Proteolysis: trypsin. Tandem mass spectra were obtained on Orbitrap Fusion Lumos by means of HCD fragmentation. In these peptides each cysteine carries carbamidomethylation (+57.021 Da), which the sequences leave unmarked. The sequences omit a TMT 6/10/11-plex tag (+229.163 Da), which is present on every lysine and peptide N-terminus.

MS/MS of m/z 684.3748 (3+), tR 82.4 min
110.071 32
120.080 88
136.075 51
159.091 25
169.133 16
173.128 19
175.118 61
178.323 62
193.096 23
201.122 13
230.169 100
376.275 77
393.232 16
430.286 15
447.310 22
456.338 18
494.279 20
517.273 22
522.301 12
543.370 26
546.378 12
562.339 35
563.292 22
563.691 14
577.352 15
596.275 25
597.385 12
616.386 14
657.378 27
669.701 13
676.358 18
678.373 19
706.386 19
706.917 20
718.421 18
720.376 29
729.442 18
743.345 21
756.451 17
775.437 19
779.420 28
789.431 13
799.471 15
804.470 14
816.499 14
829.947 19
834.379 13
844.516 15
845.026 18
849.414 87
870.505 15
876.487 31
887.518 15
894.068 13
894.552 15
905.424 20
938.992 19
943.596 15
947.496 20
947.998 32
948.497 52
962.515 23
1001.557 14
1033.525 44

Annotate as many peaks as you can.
{"y1": 175.118, "y5": 616.386, "y7": 816.499, "y14(2+)": 779.420, "y15(2+)": 829.947, "b1": 393.232, "b2": 494.279, "b4": 720.376, "b5": 849.414, "b7": 1033.525, "b15(2+)": 938.992, "y7-NH3": 799.471, "y8-NH3": 870.505, "y9-NH3": 1001.557, "precursor-H2O(3+)": 678.373, "Y immonium": 136.075, "cleaved tag": 230.169}

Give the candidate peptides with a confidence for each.
YTPEEIAMATVTALRR
Confidence: 99%

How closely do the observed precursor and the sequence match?
We calculate m/z 684.3767, so the error is -2.8 ppm.

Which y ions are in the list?
y1, y5, y7, y14 and y15.

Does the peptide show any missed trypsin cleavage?
The peptide has 1, after R15.